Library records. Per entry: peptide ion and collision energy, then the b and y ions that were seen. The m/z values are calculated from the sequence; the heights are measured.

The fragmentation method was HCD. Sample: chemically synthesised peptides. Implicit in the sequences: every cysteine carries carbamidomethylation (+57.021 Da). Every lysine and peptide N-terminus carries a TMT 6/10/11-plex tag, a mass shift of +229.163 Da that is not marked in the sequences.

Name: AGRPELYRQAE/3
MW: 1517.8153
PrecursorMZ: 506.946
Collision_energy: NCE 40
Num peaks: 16
148.060 488 y1
219.098 202 y2
257.669 999 b3^2+
301.207 357 b1
358.229 369 b2
370.716 630 b5^2+
427.258 428 b6^2+
503.257 262 y4
508.790 488 b7^2+
581.304 119 y9^2+
586.841 416 b8^2+
609.815 166 y10^2+
666.321 511 y5
779.405 642 y6
908.447 202 y7
1005.500 547 y8

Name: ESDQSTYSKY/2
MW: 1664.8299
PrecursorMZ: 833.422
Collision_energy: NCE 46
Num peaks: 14
359.213 420 b1
446.245 170 b2
539.339 90 y2
561.272 999 b3
626.371 170 y3
689.330 240 b4
776.362 160 b5
789.434 60 y4
877.410 80 b6
890.482 30 y5
977.514 30 y6
1040.473 20 b7
1105.573 10 y7
1127.505 20 b8

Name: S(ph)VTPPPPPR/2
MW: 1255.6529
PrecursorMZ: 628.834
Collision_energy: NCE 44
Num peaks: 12
175.119 559 y1
272.172 170 y2
282.169 60 y5^2+
330.695 60 y6^2+
369.224 270 y3
397.169 240 b1
466.277 599 y4
563.330 470 y5
597.285 170 b3
660.383 999 y6
761.430 180 y7
860.499 150 y8

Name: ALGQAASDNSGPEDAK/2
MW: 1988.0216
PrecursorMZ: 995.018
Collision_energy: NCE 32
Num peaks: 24
301.207 315 b1
376.276 210 y1
414.291 263 b2
447.313 999 y2
471.313 105 b3
562.340 158 y3
599.371 315 b4
670.409 263 b5
741.446 210 b6
788.435 158 y5
828.478 105 b7
845.457 210 y6
932.489 105 y7
943.505 368 b8
1046.532 315 y8
1057.548 105 b9
1144.580 105 b10
1161.558 53 y9
1201.601 53 b11
1248.591 158 y10
1319.628 105 y11
1390.665 105 y12
1542.723 263 b14
1575.745 105 y14

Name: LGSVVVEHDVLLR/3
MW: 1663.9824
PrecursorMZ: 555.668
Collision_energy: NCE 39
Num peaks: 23
175.119 300 y1
288.203 70 y2
343.254 60 b1
376.724 320 y6^2+
400.276 70 b2
401.287 130 y3
441.246 30 y7^2+
487.308 549 b3
490.780 30 y8^2+
500.355 470 y4
525.811 30 b8^2+
583.324 140 b9^2+
586.376 999 b4
615.382 470 y5
632.859 30 b10^2+
633.364 50 y11^2+
685.445 629 b5
752.441 280 y6
784.513 150 b6
881.484 180 y7
913.556 110 b7
980.552 110 y8
1079.621 20 y9

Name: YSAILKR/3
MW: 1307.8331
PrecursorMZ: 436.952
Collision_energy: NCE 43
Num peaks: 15
175.119 927 y1
266.692 29 y2^2+
379.776 43 y4^2+
393.234 232 b1
415.295 43 y5^2+
458.811 130 y6^2+
480.266 550 b2
532.377 29 y2
551.303 999 b3
567.868 159 b6^2+
645.461 43 y3
664.387 348 b4
758.545 29 y4
777.471 116 b5
916.614 87 y6

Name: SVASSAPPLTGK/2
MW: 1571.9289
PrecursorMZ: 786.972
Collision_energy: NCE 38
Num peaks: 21
317.202 330 b1
376.276 110 y1
416.271 270 b2
421.271 110 y6^2+
433.297 230 y2
487.308 250 b3
534.345 240 y3
574.340 250 b4
647.429 60 y4
661.372 450 b5
732.409 539 b6
744.482 260 y5
829.462 40 b7
841.534 999 y6
912.572 90 y7
999.604 80 y8
1039.599 20 b9
1086.636 80 y9
1140.646 20 b10
1157.673 70 y10
1256.741 20 y11

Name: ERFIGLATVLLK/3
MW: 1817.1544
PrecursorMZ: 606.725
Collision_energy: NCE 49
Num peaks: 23
258.161 330 b2^2+
331.695 80 b3^2+
359.213 90 b1
376.276 999 y1
388.237 40 b4^2+
416.748 270 b5^2+
473.290 340 b6^2+
489.360 679 y2
508.808 270 b7^2+
515.314 80 b2
559.332 200 b8^2+
602.444 340 y3
608.866 40 b9^2+
662.382 20 b3
701.512 60 y4
775.466 10 b4
802.560 40 y5
832.488 90 b5
873.597 10 y6
945.572 60 b6
1016.609 50 b7
1117.657 50 b8
1216.725 10 b9

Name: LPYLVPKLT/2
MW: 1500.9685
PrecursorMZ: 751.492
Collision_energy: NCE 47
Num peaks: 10
343.254 999 b1
440.307 100 b2
590.407 100 y3
603.370 270 b3
687.460 679 y4
716.454 190 b4
786.529 60 y5
815.523 50 b5
899.613 20 y6
1159.729 10 y8

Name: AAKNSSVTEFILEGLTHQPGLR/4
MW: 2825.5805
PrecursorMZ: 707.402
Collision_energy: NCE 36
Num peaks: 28
175.119 170 y1
301.207 40 b1
354.201 90 y6^2+
404.725 60 y7^2+
442.277 340 y4
465.792 30 b5^2+
489.778 80 y9^2+
509.308 80 b6^2+
558.843 170 b7^2+
570.336 160 y5
609.366 170 b8^2+
610.841 60 y11^2+
667.383 40 y12^2+
673.888 959 b9^2+
747.422 999 b10^2+
753.091 40 b17^3+
795.777 70 b18^3+
803.964 529 b11^2+
808.442 270 y7
860.506 160 b12^2+
921.526 80 y8
925.027 140 b13^2+
953.538 150 b14^2+
978.548 280 y9
1010.080 40 b15^2+
1107.591 220 y10
1220.675 190 y11
1333.759 60 y12

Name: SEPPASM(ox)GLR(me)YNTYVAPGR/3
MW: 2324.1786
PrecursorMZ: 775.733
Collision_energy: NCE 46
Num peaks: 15
175.119 579 y1
232.140 50 y2
317.202 609 b1
329.193 460 y3
400.230 320 y4
446.245 999 b2
499.299 130 y5
543.298 340 b3
662.362 180 y6
690.873 40 y12^2+
711.387 180 b5
763.410 120 y7
798.419 90 b6
877.453 150 y8
1040.516 180 y9